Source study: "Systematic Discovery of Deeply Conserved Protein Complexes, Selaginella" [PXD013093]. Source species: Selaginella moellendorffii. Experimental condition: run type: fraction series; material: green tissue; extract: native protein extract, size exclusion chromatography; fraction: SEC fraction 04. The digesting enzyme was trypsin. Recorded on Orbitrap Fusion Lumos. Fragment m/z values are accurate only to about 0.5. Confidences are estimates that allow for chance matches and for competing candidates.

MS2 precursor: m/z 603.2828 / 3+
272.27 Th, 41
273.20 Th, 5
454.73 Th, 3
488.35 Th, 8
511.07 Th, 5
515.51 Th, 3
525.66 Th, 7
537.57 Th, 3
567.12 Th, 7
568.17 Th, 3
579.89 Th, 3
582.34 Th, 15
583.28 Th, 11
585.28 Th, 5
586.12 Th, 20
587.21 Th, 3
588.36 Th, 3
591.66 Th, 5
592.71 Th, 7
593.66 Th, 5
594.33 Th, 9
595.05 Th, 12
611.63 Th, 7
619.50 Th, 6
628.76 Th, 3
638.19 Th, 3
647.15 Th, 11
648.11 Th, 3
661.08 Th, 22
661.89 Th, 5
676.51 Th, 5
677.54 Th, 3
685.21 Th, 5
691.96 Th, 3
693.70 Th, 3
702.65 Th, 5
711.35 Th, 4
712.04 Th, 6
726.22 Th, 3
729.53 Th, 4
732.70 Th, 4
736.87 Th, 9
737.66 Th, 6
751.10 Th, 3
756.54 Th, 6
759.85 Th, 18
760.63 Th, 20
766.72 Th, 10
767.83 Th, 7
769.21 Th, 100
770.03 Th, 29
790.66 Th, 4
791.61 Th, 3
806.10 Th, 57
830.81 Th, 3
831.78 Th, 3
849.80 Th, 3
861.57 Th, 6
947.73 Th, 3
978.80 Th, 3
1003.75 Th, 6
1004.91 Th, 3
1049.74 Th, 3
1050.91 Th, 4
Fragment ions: 272.27: y2 | 488.35: y4 | 766.72: y13 2+ | 661.08: b11 2+ | 711.35: b12 2+ | 769.21: b13 2+ | 759.85: b13-H2O 2+
Proposed sequence: M(+15.99)EYVHPYLDGVTDPR
Estimated probability: 99%
Other possibilities: none close
Modified residues: oxidation on M1 | Molecular formula: C80H118N20O26S | Matched intensity: 34% | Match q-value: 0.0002 | Protein match: Uncharacterized protein (SELMODRAFT_270688, D8R9E2) | Position in protein: 287-301 | Protein's organism: Selaginella moellendorffii | Measured neutral mass: 1806.827 Da | Residues the ladder does not order: M1-E2, Y3-V11, P14-R15